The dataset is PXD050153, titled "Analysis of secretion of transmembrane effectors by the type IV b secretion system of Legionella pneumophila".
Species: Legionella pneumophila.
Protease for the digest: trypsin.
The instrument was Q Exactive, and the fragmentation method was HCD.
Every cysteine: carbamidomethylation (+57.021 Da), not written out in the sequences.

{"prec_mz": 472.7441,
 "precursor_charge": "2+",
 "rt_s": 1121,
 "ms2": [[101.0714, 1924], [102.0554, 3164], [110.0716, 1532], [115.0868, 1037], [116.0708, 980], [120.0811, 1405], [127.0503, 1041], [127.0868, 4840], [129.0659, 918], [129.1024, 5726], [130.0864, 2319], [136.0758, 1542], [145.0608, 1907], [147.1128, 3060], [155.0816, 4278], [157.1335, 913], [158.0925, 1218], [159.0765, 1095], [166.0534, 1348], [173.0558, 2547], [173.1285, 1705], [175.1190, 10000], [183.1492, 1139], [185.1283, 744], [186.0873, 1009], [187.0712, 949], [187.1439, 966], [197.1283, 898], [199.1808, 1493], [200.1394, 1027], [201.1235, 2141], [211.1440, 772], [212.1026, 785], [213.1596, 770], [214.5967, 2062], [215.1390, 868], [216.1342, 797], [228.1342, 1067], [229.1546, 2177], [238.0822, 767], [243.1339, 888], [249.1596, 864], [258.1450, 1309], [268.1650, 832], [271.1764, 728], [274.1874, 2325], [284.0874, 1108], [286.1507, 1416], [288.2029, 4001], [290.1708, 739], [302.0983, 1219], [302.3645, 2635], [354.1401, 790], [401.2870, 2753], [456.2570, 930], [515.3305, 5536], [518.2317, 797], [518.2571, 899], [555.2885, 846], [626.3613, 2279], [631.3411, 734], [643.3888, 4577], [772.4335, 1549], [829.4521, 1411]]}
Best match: N(deam)GEQNLIR, 99%
Elemental formula: C38H65N13O15; Precursor error: +1.4 ppm; Intensity explained: 40%; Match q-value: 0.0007; Order taken from the database: none
Fragment ions:
175.12 → y1+
288.20 → y2+
401.29 → y3+
515.33 → y4+
643.39 → y5+
772.43 → y6+
829.45 → y7+
173.06 → b2+
302.10 → b3+
158.09 → y1-NH3+
271.18 → y2-NH3+
626.36 → y5-NH3+
284.09 → b3-H2O+
145.06 → a2+
101.07 → Imm-Q
102.06 → Imm-E